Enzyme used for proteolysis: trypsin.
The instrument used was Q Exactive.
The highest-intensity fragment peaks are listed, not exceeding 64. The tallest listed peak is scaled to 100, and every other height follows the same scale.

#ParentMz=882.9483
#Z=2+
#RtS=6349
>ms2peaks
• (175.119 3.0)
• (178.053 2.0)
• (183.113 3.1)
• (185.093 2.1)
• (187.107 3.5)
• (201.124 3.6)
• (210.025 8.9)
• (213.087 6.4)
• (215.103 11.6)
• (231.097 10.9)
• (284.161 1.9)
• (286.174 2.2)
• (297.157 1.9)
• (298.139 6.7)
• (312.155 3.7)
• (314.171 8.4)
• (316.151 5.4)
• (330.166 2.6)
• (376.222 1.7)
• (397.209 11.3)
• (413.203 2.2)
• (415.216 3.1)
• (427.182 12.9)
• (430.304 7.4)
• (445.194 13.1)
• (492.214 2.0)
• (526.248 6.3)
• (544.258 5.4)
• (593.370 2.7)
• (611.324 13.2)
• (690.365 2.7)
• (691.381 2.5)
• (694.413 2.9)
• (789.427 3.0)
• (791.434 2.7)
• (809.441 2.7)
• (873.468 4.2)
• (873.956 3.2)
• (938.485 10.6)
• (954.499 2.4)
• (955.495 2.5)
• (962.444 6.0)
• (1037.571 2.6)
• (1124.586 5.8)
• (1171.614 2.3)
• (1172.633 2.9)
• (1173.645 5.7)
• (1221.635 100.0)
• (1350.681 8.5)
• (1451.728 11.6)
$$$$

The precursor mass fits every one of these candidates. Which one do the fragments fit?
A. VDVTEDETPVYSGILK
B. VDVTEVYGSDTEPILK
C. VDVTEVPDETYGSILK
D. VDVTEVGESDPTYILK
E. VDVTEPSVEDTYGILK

E, VDVTEPSVEDTYGILK. b and y ions matched: 9 for A, 8 for B, 8 for C, 8 for D and 14 for E.

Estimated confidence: 99%
Explained peaks:
ion	m/z
y11	1221.635
y11^2+	611.324
int. DVTE	445.194
b2	215.103
y13	1451.728
b4-H2O	397.209
int. TE	231.097
y8	938.485
y12	1350.681
b3	314.171
y4	430.304
int. DVT-H2O	298.139
int. TE-H2O	213.087
b5-H2O	526.248
y10	1124.586
b5	544.258
int. DVT	316.151
int. VTE-H2O	312.155
int. VT	201.124
a2	187.107
b4	415.216
int. VT-H2O	183.113
y6	694.413
y5	593.370
y7	809.441
y7-H2O	791.434
int. VTE	330.166
int. EPSV	413.203
a3	286.174
int. PS	185.093
int. PSV	284.161